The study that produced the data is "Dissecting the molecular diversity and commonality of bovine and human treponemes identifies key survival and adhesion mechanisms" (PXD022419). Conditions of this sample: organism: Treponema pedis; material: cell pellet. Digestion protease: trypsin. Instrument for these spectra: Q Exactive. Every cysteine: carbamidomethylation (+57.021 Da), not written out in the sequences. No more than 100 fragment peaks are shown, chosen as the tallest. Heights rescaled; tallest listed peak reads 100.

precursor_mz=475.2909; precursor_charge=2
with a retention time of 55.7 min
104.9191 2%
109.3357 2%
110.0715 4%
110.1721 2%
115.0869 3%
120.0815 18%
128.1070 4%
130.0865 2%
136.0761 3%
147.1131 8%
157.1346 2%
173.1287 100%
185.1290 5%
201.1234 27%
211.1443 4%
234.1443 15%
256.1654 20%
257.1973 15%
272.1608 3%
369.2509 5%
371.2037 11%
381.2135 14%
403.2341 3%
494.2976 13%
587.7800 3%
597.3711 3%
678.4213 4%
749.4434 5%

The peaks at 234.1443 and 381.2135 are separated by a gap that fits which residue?
Between the peaks lies a gap of 147.0692, matching phenylalanine (F), for which the residue mass is 147.0684.

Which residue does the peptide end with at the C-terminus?
Lysine, K.

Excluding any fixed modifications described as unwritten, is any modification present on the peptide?
Nope.

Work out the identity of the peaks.
* 147.1131 = y1
* 234.1443 = y2
* 381.2135 = y3
* 494.2976 = y4
* 678.4213 = y6
* 201.1234 = b2
* 272.1608 = b3
* 130.0865 = y1-NH3
* 173.1287 = a2
* 157.1346 = internal LA-CO
* 185.1290 = internal LA
* 256.1654 = internal LAA
* 369.2509 = internal LAAI
* 120.0815 = Imm-F

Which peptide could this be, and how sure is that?
SLAAILFSK (confidence 99%)